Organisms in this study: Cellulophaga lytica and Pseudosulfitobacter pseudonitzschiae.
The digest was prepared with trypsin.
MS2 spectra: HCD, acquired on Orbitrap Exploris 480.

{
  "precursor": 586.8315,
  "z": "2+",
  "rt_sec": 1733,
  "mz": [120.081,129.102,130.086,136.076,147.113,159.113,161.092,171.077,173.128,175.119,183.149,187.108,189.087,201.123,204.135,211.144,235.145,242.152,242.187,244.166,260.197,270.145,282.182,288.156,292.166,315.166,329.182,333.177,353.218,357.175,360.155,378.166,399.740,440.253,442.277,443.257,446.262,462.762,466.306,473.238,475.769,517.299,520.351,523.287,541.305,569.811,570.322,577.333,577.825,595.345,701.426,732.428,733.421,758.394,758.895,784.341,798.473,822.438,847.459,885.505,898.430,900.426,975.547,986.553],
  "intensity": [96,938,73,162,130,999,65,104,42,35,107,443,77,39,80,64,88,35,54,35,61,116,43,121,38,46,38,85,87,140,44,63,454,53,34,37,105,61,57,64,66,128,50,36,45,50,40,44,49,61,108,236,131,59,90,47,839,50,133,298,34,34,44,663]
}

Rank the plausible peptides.
SVTSPIAAIEGK - very strong, 99%

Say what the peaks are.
{"129.102": "y1-H2O", "130.086": "y1-NH3", "147.113": "y1", "159.113": "a2", "161.092": "int. TS-CO", "171.077": "int. TS-H2O", "173.128": "int. VT-CO", "183.149": "int. PI-CO", "187.108": "b2", "189.087": "int. TS", "201.123": "int. VT", "204.135": "y2", "211.144": "int. PI", "270.145": "b3-H2O", "282.182": "int. PIA", "288.156": "b3", "315.166": "y3-H2O", "333.177": "y3", "353.218": "int. PIAA", "357.175": "b4-H2O", "399.740": "y8++", "443.257": "y9++", "446.262": "y4", "466.306": "int. PIAAI", "517.299": "y5", "570.322": "y6-H2O", "577.825": "parent-H2O++", "595.345": "int. PIAAIE", "701.426": "y7", "798.473": "y8", "885.505": "y9", "986.553": "y10"}

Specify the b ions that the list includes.
b2 and b3.

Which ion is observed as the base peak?
What appears at m/z 159.113 is a2, namely the first 2 residues (SV), charge 1+, minus CO.

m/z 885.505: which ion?
The peak at m/z 885.505 is the ion y9, which here means the last 9 residues (SPIAAIEGK), charge 1+.

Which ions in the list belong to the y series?
y1, y2, y3, y4, y5, y7, y8, y9 and y10.